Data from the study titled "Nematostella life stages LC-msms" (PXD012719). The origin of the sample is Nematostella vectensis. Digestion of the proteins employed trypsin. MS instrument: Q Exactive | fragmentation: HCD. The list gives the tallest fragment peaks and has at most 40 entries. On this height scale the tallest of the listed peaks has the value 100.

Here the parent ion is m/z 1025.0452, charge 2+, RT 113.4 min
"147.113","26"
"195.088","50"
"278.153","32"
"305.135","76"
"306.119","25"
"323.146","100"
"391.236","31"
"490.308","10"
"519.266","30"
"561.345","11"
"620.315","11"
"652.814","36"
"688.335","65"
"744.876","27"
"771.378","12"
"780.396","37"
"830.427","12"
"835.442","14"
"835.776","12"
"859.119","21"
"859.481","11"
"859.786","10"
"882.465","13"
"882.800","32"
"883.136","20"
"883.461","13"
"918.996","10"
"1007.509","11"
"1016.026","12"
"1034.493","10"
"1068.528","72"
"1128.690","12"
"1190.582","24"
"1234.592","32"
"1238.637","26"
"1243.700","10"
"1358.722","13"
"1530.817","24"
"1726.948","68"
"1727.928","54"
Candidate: HGQPVTADDLGVGGALAVLMK
Est. probability: 0.99
Mods: none
Theoretical neutral mass: 2048.0725 Da
Precursor mass error: +1.7 ppm
Backbone bonds with an ion: 16 of 20
Taxon: Nematostella vectensis
Observed mass: 2048.076 Da
Residues the ladder does not order: H1-G2, P4-V5, G11-V12
Labelled peaks: y(1) at 147.113, y(2) at 278.153, y(3) at 391.236, y(4) at 490.308, y(5) at 561.345, y(12) at 1128.690, y(13) at 1243.700, y(14) at 1358.722, y(16) at 1530.817, y(18) at 1726.948, b(2) at 195.088, b(3) at 323.146, b(5) at 519.266, b(6) at 620.315, b(10) at 1034.493, b(12) at 1190.582, b(14)++ at 652.814, b(15)++ at 688.335, b(16)++ at 744.876, b(17)++ at 780.396, y(19)-H2O++ at 918.996, b(3)-H2O at 305.135, b(3)-NH3 at 306.119, b(17)-H2O++ at 771.378, precursor-H2O++ at 1016.026